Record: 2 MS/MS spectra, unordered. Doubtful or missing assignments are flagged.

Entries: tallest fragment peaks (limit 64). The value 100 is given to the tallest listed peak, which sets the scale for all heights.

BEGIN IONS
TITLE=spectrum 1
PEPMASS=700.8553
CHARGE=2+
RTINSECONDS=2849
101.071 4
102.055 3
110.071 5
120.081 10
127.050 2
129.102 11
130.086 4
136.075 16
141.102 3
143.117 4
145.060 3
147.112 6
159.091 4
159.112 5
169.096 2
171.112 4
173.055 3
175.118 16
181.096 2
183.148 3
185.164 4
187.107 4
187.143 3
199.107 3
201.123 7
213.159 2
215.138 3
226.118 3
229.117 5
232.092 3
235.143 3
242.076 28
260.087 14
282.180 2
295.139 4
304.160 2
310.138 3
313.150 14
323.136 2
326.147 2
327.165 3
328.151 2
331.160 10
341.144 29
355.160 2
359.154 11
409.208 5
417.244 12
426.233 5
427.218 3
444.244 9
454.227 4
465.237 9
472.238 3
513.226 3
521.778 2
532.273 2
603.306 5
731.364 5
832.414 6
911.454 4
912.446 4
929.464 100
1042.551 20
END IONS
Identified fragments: 175.118 is y1 +R; 304.160 is y2 +E; 417.244 is y3 +I; 532.273 is y4 +D; 603.306 is y5 +A; 731.364 is y6 +Q; 832.414 is y7 +T; 929.464 is y8 +P; 465.237 is y8^2; 1042.551 is y9 +L; 521.778 is y9^2; 173.055 is b2 +N[Deamidated]G; 260.087 is b3 +S; 359.154 is b4 +V; 472.238 is b5 +L; 911.454 is y8-H2O; 912.446 is y8-NH3; 242.076 is b3-H2O; 341.144 is b4-H2O; 454.227 is b5-H2O; 145.060 is a2; 232.092 is a3; 331.160 is a4; 444.244 is a5; 159.112 is int SV-CO; 169.096 is int SV-H2O; 171.112 is int PT-CO; 181.096 is int PT-H2O; 185.164 is int VL-CO; 187.107 is int SV; 199.107 is int PT; 201.123 is int DI-CO; 213.159 is int VL; 229.117 is int DI; 327.165 is int PTQ; 513.226 is int PTQAD; 101.071 is imm. Q; 102.055 is imm. E
Interpretation: N[Deamidated]GSVLPTQADIER (confidence 99%)
Theoretical neutral mass: 1399.6943 Da

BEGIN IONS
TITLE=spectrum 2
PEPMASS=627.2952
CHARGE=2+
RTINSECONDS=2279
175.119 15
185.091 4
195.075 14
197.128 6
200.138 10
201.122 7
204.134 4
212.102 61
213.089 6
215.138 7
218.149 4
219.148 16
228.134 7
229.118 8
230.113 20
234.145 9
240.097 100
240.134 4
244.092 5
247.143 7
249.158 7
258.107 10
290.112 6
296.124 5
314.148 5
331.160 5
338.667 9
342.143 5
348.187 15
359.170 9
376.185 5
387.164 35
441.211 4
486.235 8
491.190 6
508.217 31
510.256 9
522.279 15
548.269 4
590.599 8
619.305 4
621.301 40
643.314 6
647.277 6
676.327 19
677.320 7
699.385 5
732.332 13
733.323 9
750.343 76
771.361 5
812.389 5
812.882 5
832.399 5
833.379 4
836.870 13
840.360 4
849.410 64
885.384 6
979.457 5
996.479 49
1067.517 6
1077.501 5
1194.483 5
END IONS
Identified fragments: 234.145 is y2 +SK; 348.187 is y3 +N; 508.217 is y4 +C[Carbamidomethyl]; 621.301 is y5 +L; 750.343 is y6 +E; 849.410 is y7 +V; 996.479 is y8 +F; 1067.517 is y9 +A; 258.107 is b2 +E[Carbamidomethyl]A; 331.160 is y3-NH3; 491.190 is y4-NH3; 732.332 is y6-H2O; 733.323 is y6-NH3; 979.457 is y8-NH3; 240.097 is b2-H2O; 387.164 is b3-H2O; 486.235 is b4-H2O; 230.113 is a2; 201.122 is int VE-CO; 219.148 is int FV-CO; 229.118 is int VE; 247.143 is int FV; 376.185 is int FVE
Interpretation: E[Carbamidomethyl]AFVELC[Carbamidomethyl]NSK (confidence 75%); else [Carbamidomethyl]-EAFVELC[Carbamidomethyl]NSK (confidence 15%)
Localization is not certain.

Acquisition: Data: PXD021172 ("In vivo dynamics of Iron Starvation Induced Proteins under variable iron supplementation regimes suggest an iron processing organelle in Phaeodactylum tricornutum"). Sampled organism(s): Phaeodactylum tricornutum. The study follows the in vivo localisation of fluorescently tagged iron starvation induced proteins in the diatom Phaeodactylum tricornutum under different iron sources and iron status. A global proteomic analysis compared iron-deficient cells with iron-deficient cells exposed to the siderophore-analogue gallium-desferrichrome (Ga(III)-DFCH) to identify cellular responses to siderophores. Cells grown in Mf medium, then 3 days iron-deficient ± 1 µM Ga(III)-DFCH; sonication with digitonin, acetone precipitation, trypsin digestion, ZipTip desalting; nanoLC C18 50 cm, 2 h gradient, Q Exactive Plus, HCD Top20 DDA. Conditions of this sample: material: cells. Digestion protease: trypsin. Source instrument: Q Exactive Plus.